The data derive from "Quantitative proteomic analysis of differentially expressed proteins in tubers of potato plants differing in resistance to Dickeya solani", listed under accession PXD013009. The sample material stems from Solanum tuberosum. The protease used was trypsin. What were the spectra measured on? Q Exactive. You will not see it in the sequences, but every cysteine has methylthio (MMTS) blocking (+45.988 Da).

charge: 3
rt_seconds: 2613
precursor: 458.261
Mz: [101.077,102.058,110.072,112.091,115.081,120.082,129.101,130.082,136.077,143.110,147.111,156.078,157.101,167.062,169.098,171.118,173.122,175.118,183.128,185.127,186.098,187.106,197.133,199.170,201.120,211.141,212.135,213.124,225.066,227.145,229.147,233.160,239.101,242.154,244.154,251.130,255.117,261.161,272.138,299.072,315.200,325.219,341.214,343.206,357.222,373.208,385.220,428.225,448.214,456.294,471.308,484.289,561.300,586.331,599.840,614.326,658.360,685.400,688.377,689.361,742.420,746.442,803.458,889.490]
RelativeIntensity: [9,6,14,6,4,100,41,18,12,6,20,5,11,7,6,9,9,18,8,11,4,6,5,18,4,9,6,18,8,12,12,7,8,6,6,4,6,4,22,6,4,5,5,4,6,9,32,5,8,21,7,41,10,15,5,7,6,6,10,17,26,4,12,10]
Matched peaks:
  120.08 immonium F
  147.11 y1
  169.10 internal-PA
  272.14 b2
  315.20 y3
  343.21 y6^2
  357.22 a3
  385.22 b3
  428.23 internal-GVDR
  456.29 a4
  471.31 y4
  484.29 b4
  586.33 y5
  599.84 y11-H2O^2
  614.33 b5-NH3
  685.40 y6
  688.38 b6
  742.42 y7
  889.49 y8
First choice: RDIVFGVDRPAK
Confidence in the match: near certain
Close rivals: -
Modified residues: none
Chemical formula: C61H101N19O17
Intensity explained: 45%
Bond coverage: 9 of 11
Stretches of unproven order: R1-D2, P10-A11